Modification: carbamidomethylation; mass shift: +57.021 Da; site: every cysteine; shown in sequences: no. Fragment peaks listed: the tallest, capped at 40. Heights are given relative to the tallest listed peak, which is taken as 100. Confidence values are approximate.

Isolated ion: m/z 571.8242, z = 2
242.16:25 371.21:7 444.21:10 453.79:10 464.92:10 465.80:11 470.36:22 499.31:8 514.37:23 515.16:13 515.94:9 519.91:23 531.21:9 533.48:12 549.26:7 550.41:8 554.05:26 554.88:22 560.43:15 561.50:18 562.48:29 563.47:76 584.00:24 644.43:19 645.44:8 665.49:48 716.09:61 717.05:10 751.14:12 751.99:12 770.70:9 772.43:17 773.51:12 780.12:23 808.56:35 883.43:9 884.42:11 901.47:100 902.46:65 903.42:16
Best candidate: LQEQAEAILK
How sure: very high
Monoisotopic mass: 1141.6343 Da; Precursor error: -0.4 ppm; Explained intensity: 32%; Protein: ATP synthase subunit b', chloroplastic (KP509_17G082700, A0A8T2SXZ4); Location: 155-164; Precursor neutral mass: 1141.634 Da; Order not fixed by the main ion series: L1-Q2, A5-E6, A7-I8, L9-K10
Matched peaks:
242.16: b2
371.21: b3
444.21: y4
499.31: b4
644.43: y6
645.44: y6 13C
772.43: y7
883.43: b8
884.42: y8-NH3
901.47: y8
902.46: y8 13C

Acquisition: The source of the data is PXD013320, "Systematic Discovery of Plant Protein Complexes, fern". The biological material was derived from Ceratopteris richardii. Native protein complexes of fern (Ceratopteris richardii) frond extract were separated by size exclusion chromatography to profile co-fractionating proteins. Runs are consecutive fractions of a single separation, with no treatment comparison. Sample details: run type: fraction series; material: frond extract; extract: native extract, size exclusion chromatography. enzyme=trypsin. Acquisition was done on Orbitrap Fusion. Fragments were measured at unit resolution, so match them within 0.5 m/z.